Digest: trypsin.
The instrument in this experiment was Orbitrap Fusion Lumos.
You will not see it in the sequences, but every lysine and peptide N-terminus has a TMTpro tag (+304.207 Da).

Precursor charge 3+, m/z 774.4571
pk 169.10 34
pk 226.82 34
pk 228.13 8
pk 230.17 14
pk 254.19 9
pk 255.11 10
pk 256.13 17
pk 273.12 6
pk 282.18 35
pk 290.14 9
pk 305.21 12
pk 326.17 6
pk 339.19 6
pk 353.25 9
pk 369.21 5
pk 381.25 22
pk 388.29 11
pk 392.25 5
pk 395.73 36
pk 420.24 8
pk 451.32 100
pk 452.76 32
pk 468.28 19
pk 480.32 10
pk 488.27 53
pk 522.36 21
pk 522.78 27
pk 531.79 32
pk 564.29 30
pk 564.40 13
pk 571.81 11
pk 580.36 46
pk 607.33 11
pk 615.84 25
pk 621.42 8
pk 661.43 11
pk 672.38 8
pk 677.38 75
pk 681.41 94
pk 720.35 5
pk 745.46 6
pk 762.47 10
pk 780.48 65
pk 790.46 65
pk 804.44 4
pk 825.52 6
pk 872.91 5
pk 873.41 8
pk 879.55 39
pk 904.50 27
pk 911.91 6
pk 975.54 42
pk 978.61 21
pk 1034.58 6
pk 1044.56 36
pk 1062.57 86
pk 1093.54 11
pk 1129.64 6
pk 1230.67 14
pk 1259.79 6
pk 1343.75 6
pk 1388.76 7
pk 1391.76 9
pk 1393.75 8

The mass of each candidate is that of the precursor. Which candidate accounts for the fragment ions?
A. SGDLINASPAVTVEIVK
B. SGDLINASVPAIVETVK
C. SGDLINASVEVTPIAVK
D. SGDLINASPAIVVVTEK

Best fit: D

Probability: 0.99
Assigned peaks: 451.32: y1 | 580.36: y2 | 681.41: y3 | 780.48: y4 | 879.55: y5 | 978.61: y6 | 1259.79: y9 | 392.25: b1 | 564.29: b3 | 677.38: b4 | 790.46: b5 | 904.50: b6 | 975.54: b7 | 1062.57: b8 | 1230.67: b10 | 1343.75: b11 | 762.47: y4-H2O | 1044.56: b8-H2O | 1034.58: a8 | 169.10: int(PA) | 228.13: int(IN) | 255.11: int(NAS-H2O) | 256.13: int(ASP) | 273.12: int(NAS) | 282.18: int(PAI) | 369.21: int(SPAI) | 381.25: int(PAIV) | 480.32: int(PAIVV) | 305.21: whole tag